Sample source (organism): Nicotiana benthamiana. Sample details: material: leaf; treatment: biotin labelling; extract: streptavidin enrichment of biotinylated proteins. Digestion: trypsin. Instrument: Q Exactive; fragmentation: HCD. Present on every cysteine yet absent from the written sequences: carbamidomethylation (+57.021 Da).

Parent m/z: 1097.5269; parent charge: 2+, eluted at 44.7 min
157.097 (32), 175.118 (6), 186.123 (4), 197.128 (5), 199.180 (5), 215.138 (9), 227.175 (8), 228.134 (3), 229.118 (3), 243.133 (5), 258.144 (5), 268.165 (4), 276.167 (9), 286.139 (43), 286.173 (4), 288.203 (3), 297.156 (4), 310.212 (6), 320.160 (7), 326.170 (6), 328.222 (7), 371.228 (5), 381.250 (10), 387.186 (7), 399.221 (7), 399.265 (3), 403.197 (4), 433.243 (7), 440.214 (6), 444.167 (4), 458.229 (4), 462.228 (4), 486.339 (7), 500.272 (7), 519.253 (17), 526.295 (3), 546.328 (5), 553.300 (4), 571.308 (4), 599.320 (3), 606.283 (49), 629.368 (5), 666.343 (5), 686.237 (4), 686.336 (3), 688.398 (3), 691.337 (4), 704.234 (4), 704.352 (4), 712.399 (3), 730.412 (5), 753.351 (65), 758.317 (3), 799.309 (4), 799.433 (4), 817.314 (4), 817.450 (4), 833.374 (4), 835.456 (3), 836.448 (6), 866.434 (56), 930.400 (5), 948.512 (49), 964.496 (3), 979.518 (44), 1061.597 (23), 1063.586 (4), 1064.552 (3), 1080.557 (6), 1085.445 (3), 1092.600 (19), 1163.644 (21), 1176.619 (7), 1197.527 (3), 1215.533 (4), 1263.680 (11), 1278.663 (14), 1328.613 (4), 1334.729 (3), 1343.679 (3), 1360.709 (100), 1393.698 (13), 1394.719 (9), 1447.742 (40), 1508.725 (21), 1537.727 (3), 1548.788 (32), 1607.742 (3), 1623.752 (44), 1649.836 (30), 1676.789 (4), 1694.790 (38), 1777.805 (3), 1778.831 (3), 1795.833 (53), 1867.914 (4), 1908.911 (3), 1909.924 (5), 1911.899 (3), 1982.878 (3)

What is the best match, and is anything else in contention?
GVEITADDDDALLLFSGGETR (firm)

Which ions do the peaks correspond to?
175.118 is y1; 276.167 is y2; 462.228 is y4; 519.253 is y5; 606.283 is y6; 753.351 is y7; 866.434 is y8; 979.518 is y9; 1092.600 is y10; 1163.644 is y11; 1278.663 is y12; 1393.698 is y13; 1508.725 is y14; 1623.752 is y15; 1694.790 is y16; 1795.833 is y17; 1908.911 is y18; 157.097 is b2; 286.139 is b3; 399.221 is b4; 500.272 is b5; 571.308 is b6; 686.336 is b7; 1215.533 is b12; 1328.613 is b13; 1676.789 is y16-H2O; 1777.805 is y17-H2O; 1778.831 is y17-NH3; 553.300 is b6-H2O; 1197.527 is b12-H2O; 258.144 is a3; 371.228 is a4; 197.128 is IT-H2O internal; 215.138 is IT internal; 229.118 is VE internal; 243.133 is EI internal; 268.165 is ITA-H2O internal; 286.173 is ITA internal; 1909.924 is y18 isotope
Likely co-fragmented peptide: LLTAFTTSPSDIPYSDVVLR, 2+, precursor 1098.08. Ions: 227.175 is b2; 288.203 is y2; 328.222 is b3; 486.339 is y4; 546.328 is b5; 688.398 is y6; 835.456 is b8; 948.512 is y8; 1061.597 is y9; 1176.619 is y10; 1360.709 is y12; 1447.742 is y13; 1548.788 is y14; 1649.836 is y15